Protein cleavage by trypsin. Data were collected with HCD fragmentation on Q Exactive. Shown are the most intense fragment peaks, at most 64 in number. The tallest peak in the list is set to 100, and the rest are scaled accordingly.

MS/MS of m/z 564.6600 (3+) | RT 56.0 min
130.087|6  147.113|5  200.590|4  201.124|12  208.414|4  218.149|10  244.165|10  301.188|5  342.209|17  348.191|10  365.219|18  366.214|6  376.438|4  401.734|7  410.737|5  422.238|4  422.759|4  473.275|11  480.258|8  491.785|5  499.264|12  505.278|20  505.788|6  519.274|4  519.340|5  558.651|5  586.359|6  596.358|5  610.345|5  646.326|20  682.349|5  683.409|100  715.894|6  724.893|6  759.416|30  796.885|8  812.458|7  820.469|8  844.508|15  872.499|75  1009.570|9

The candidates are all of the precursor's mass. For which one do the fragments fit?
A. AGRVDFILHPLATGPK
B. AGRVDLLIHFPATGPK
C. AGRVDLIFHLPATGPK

Option: A; peptide: AGRVDFILHPLATGPK.

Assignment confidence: 99%
Annotated peaks: y1-NH3 = 130.087, y1 = 147.113, y2 = 244.165, y3 = 301.188, y7²⁺ = 342.209, y8-H2O²⁺ = 401.734, y8²⁺ = 410.737, y5 = 473.275, b5 = 499.264, b9²⁺ = 505.278, precursor-H2O³⁺ = 558.651, y6 = 586.359, b11²⁺ = 610.345, b6 = 646.326, y7 = 683.409, b14-H2O²⁺ = 715.894, b7 = 759.416, y8 = 820.469, a8 = 844.508, b8 = 872.499, b9 = 1009.570